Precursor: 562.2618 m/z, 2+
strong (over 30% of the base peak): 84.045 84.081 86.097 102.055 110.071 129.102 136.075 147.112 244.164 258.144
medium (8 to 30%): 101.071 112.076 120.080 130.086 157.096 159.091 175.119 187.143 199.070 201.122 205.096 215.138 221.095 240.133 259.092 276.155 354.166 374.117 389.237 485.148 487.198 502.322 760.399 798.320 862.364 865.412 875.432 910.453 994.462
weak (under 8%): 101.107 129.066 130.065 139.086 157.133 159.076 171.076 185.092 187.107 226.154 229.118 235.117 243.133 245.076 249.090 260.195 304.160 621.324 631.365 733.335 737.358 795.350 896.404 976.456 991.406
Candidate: M(+15.99)TDEEIIEK (near certain, 99%)
Molecular formula: C46H78N10O20S | Share of listed intensity explained: 56% | Backbone bonds with an ion: 7 of 8 | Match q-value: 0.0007 | Species: Mytilus edulis | Observed mass: 1122.509 Da | Stretches of unproven order: M1-T2
Peak identities: imm. L/I = 86.10; imm. K-NH3 = 84.08; y1-H2O = 129.10; imm. E-H2O = 84.05; y1 = 147.11; imm. E = 102.06; y2-H2O = 258.14; y2 = 276.16; y7 = 875.43; y1-NH3 = 130.09; y3 = 389.24; y4 = 502.32; y6 = 760.40; int DEE = 374.12; int DEEI = 487.20; a2 = 221.10; y5 = 631.37; b2 = 249.09; b2-CH4SO = 185.09; imm. K = 101.11

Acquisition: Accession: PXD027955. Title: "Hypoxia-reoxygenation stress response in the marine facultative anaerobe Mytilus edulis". Derived from Mytilus edulis. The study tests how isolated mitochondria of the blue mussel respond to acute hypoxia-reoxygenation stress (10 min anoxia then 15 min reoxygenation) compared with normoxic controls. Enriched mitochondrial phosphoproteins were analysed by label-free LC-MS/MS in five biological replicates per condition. The sample: material: digestive gland mitochondria; extract: phosphoprotein enrichment; treatment: hypoxia-reoxygenation (10 min anoxia, 15 min reoxygenation). Digestion: trypsin. Instrument for these spectra: Q Exactive.